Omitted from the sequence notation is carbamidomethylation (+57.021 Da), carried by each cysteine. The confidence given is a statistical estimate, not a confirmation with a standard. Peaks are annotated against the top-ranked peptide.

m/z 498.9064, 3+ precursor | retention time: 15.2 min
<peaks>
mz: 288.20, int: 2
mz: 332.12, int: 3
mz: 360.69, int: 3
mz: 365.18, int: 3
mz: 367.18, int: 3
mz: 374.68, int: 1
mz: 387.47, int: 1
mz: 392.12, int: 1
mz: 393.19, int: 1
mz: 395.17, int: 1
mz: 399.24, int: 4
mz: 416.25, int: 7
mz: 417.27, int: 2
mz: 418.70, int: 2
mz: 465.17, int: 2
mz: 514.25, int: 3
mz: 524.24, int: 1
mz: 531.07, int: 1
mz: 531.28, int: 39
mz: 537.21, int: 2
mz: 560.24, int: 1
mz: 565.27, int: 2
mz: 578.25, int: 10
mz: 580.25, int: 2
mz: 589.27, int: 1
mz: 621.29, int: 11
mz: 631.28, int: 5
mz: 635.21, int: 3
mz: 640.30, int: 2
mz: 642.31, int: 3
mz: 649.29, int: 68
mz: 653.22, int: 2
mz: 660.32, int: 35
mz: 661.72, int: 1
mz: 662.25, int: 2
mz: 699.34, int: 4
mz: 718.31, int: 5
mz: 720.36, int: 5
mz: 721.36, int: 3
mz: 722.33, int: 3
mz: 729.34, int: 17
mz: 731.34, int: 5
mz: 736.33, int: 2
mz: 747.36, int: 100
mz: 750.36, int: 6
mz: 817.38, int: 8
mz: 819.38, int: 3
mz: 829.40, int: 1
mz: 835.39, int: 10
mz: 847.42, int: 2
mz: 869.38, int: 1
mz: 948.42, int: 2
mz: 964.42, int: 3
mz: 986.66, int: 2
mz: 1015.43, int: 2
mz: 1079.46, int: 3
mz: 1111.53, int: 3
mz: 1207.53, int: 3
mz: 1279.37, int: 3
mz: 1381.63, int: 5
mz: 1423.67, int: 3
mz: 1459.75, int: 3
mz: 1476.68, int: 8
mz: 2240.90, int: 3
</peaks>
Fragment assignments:
| m/z | ion |
|---|---|
| 288.20 | y2 |
| 365.18 | y6-H2O^2+ |
| 374.68 | b7^2+ |
| 399.24 | y3-NH3 |
| 416.25 | y3 |
| 465.17 | internal DHPD |
| 514.25 | y4-NH3 |
| 531.28 | y4 |
| 560.24 | b5-H2O |
| 565.27 | y10^2+ |
| 578.25 | b5 |
| 621.29 | a6 |
| 631.28 | b6-H2O |
| 642.31 | y5-H2O |
| 649.29 | b6 |
| 660.32 | y5 |
| 729.34 | y6-H2O |
| 747.36 | y6 |
| 817.38 | b8-H2O |
| 829.40 | y7-NH3 |
| 835.39 | b8 |
| 964.42 | b9 |
| 1079.46 | b10 |
| 1111.53 | y10-H2O |
| 1207.53 | b11 |
| 1381.63 | y12 |
Sequence: IDHPDAVSEDQLR - firm
Mass error: -9.1 ppm; Matched intensity: 77%; Cleavages seen: 9 of 12; Protein: Small COPII coat GTPase SAR1 (PDIGIT_LOCUS2613, A0A9W4U484); Protein positions: 204-216; Organism: Periconia digitata; Observed mass: 1493.697 Da

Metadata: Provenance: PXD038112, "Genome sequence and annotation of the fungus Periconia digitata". Sampled organism(s): Periconia digitata. Protease for the digest: trypsin. Instrument = timsTOF Pro.